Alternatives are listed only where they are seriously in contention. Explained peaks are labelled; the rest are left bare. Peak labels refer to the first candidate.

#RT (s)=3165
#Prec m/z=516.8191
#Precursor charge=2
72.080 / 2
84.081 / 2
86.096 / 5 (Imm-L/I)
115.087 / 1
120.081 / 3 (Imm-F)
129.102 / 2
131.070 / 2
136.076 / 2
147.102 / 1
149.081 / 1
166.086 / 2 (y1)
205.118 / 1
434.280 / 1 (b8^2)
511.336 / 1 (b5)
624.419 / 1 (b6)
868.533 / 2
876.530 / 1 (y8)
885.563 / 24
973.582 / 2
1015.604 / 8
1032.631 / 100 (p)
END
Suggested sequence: RAIGILSRF
Confidence in the match: high
PTMs: none | Theoretical neutral mass: 1031.6240 Da | Error: -0.3 ppm | Explained intensity: 69% | Bonds covered: 4 of 8 | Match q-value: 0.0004 | Taxon: Homo sapiens

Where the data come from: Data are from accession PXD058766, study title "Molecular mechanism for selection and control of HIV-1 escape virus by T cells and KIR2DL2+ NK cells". Species listed for the study: Homo sapiens and Human immunodeficiency virus 1. Experimental condition: strain: CD4.221-C*12:02; material: B lymphoblastoid cells; treatment: HIV-1 NL4-3 PolV472A infection; genotype: virus Pol V472A mutant; time: 3 days post infection; extract: HLA class I peptides (W6/32 immunoprecipitation); fraction: even fraction pool. Keep in mind that nobody digested this sample with a protease before measuring it. Instrument used: Q Exactive HF.